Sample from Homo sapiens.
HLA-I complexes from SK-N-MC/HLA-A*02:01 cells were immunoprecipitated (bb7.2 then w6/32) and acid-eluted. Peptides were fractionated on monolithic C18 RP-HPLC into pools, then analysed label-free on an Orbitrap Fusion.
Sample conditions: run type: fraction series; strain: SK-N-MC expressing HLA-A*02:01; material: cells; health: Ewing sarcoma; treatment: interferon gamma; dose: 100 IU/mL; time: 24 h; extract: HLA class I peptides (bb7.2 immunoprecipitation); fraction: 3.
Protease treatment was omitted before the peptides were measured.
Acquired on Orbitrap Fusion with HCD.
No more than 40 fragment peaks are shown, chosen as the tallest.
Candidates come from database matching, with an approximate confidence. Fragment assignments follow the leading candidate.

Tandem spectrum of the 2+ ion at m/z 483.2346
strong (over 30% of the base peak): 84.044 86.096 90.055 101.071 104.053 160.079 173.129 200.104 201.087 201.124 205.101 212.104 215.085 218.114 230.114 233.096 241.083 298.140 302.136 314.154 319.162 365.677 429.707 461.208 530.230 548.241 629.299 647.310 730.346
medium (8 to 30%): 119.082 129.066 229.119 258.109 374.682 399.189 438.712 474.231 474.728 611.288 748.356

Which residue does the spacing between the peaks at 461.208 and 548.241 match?
Spacing 87.033 -> serine (S), residue mass 87.032.

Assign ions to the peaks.
* 84.044 = imm E-H2O
* 201.087 = y2-NH3
* 101.071 = imm Q
* 629.299 = b6-H2O
* 319.162 = y3
* 200.104 = y2-H2O
* 647.310 = b6
* 218.114 = y2
* 230.114 = internal-TQ
* 104.053 = imm M
* 90.055 = y1
* 215.085 = b2-H2O
* 233.096 = b2
* 730.346 = b7-H2O
* 302.136 = y3-NH3
* 314.154 = b3-H2O
* 212.104 = internal-TQ-H2O
* 201.124 = internal-TV
* 530.230 = b5-H2O
* 205.101 = a2
* 461.208 = b4
* 548.241 = b5
* 173.129 = internal-TV-CO
* 229.119 = internal-VE
* 748.356 = b7
* 474.231 = prec-H2O++

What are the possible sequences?
MTVESVTQA - firm

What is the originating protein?
Proteasome subunit alpha type-5 (PSMA5, P28066), residues 107 to 115.